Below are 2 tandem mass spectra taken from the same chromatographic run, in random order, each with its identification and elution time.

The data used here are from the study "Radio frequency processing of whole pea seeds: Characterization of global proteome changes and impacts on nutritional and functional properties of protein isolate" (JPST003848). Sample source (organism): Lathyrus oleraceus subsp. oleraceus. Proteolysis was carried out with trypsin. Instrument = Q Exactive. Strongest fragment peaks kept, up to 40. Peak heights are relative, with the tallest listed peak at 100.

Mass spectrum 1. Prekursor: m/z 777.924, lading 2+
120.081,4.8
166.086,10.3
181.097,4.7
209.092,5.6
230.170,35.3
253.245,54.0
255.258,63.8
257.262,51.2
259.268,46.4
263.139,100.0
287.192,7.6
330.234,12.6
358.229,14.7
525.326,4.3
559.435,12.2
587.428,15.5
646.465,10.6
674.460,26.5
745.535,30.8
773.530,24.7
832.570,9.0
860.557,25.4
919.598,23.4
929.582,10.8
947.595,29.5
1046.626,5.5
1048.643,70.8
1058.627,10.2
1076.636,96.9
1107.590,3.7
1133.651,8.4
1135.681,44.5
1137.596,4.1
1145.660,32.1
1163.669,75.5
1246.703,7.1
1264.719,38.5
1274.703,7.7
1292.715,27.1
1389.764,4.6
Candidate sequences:
#1 [TMT6plex]-K[TMT6plex]SVSSESEPF, probability 99%
Annotated peaks:
120.081,4.8 = imm F
166.086,10.3 = y1+
181.097,4.7 = n/a
209.092,5.6 = n/a
230.170,35.3 = cleaved tag
253.245,54.0 = n/a
255.258,63.8 = n/a
257.262,51.2 = n/a
259.268,46.4 = n/a
263.139,100.0 = y2+
287.192,7.6 = n/a
330.234,12.6 = n/a
358.229,14.7 = n/a
525.326,4.3 = n/a
559.435,12.2 = a1+
587.428,15.5 = b1+
646.465,10.6 = a2+
674.460,26.5 = b2+
745.535,30.8 = a3+
773.530,24.7 = b3+
832.570,9.0 = a4+
860.557,25.4 = b4+
919.598,23.4 = a5+
929.582,10.8 = b5-H2O+
947.595,29.5 = b5+
1046.626,5.5 = n/a
1048.643,70.8 = a6+
1058.627,10.2 = b6-H2O+
1076.636,96.9 = b6+
1107.590,3.7 = n/a
1133.651,8.4 = n/a
1135.681,44.5 = a7+
1137.596,4.1 = n/a
1145.660,32.1 = b7-H2O+
1163.669,75.5 = b7+
1246.703,7.1 = n/a
1264.719,38.5 = a8+
1274.703,7.7 = b8-H2O+
1292.715,27.1 = b8+
1389.764,4.6 = b9+
Eluted at 41.4 min

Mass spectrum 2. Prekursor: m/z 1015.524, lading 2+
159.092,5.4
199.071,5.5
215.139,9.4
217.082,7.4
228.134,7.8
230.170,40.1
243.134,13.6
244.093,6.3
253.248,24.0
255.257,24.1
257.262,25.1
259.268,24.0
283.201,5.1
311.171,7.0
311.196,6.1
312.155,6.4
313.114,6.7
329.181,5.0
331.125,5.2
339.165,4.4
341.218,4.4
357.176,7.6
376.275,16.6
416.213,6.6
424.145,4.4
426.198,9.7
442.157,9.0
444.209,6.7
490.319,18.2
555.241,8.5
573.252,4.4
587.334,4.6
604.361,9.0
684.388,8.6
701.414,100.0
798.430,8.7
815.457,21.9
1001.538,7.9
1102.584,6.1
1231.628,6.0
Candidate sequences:
#1 IESEGGLIETWNPNNK[TMT6plex], probability 99%
Annotated peaks:
159.092,5.4 = imm W
199.071,5.5 = internal ES-H2O
215.139,9.4 = a2+
217.082,7.4 = internal ES
228.134,7.8 = internal GGL
230.170,40.1 = cleaved tag
243.134,13.6 = b2+
244.093,6.3 = internal EGG
253.248,24.0 = n/a
255.257,24.1 = n/a
257.262,25.1 = n/a
259.268,24.0 = n/a
283.201,5.1 = n/a
311.171,7.0 = n/a
311.196,6.1 = n/a
312.155,6.4 = b3-H2O+
313.114,6.7 = n/a
329.181,5.0 = n/a
331.125,5.2 = internal SEGG
339.165,4.4 = n/a
341.218,4.4 = internal GGLI
357.176,7.6 = internal EGGL
376.275,16.6 = y1+
416.213,6.6 = n/a
424.145,4.4 = n/a
426.198,9.7 = n/a
442.157,9.0 = n/a
444.209,6.7 = n/a
490.319,18.2 = y2+
555.241,8.5 = b6-H2O+
573.252,4.4 = b6+
587.334,4.6 = y3-NH3+
604.361,9.0 = y3+
684.388,8.6 = y4-NH3+
701.414,100.0 = y4+
798.430,8.7 = y5-NH3+
815.457,21.9 = y5+
1001.538,7.9 = y6+
1102.584,6.1 = y7+
1231.628,6.0 = y8+
Eluted at 55.3 min